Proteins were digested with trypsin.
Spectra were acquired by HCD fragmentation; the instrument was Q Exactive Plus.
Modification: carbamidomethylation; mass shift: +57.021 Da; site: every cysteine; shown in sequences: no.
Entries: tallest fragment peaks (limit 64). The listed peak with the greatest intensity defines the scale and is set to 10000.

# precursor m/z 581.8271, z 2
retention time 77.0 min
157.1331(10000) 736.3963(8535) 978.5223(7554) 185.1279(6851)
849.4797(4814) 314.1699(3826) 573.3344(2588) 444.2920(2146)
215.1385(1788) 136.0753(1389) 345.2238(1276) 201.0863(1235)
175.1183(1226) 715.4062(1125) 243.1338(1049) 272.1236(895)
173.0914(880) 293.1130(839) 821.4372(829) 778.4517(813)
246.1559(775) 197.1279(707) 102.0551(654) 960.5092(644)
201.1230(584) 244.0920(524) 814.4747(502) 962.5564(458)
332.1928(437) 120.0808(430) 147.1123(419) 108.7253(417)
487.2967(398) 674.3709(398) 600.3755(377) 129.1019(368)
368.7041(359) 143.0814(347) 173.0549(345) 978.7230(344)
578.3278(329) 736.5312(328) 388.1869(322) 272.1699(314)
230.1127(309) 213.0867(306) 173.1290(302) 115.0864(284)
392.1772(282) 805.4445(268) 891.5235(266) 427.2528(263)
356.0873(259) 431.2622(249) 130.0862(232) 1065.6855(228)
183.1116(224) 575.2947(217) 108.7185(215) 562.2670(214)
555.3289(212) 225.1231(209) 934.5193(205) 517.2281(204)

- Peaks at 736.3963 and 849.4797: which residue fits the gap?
  The difference is 113.0834, which corresponds to leucine or isoleucine (L/I), residue mass 113.0841.

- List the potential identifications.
  - AIEIYEVVAR: near certain

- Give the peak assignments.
  157.13 is a2+, 736.40 is y6+, 978.52 is y8+, 185.13 is b2+, 849.48 is y7+, 314.17 is b3+, 573.33 is y5+, 444.29 is y4+, 215.14 is internal-IE-CO, 136.08 is immonium Y, 345.22 is y3+, 175.12 is y1+, 243.13 is internal-IE, 293.11 is internal-YE, 246.16 is y2+, 102.06 is immonium E, 960.51 is y8-H2O+, 368.70 is y6++, 392.18 is internal-YEV, 427.25 is b4+, 555.33 is y5-H2O+, 225.12 is internal-IE-H2O

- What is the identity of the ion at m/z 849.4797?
  m/z 849.4797 = y7+; the last 7 residues (IYEVVAR), charge 1+.

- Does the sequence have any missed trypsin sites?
  No missed cleavages.

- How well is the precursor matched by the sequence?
  Computed m/z 581.8270, giving +0.2 ppm error.

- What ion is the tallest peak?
  At m/z 157.1331 the ion is a2+, which denotes the first 2 residues (AI), charge 1+, minus CO.